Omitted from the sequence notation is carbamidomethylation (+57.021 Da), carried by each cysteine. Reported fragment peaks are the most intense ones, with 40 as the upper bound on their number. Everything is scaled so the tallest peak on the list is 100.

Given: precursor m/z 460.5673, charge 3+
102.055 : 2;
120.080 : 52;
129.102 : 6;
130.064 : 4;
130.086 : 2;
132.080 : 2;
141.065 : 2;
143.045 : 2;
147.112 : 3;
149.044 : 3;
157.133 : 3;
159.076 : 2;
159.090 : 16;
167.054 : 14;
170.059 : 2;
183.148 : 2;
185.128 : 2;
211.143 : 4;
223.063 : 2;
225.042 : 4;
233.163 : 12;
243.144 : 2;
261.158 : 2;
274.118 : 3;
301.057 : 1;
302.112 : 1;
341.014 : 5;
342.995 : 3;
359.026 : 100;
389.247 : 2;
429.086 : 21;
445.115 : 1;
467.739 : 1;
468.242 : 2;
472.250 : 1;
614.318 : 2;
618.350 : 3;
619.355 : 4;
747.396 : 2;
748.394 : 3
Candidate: FLADWETQNKK
Match confidence: 99%
PTMs: none | Elemental formula: C63H94N16O19 | Error: -5.8 ppm | Explained intensity: 35% | Bond coverage: 5 of 10 | Species: Nitrospira moscoviensis | Observed mass: 1378.680 Da
Matched peaks:
102.06  E immonium
120.08  F immonium
129.10  y1-H2O
130.09  y1-NH3
147.11  y1
159.09  W immonium
233.16  a2
243.14  b2-H2O
261.16  b2
389.25  y3
472.25  internal TQNK
618.35  y5
747.40  y6

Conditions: The sample derives from Nitrospira moscoviensis. Conditions of this sample: run type: fraction series; strain: M-1; genome: NZ_CP011801.1; material: cells; medium: NOB mineral salts medium with nitrite; setting: membrane bioreactor, steady state; extract: soluble protein fraction, high pH reversed-phase fractionated; fraction: high pH fraction 5. The protein sample was treated with trypsin for digestion. The experiment used Q Exactive as its mass spectrometer.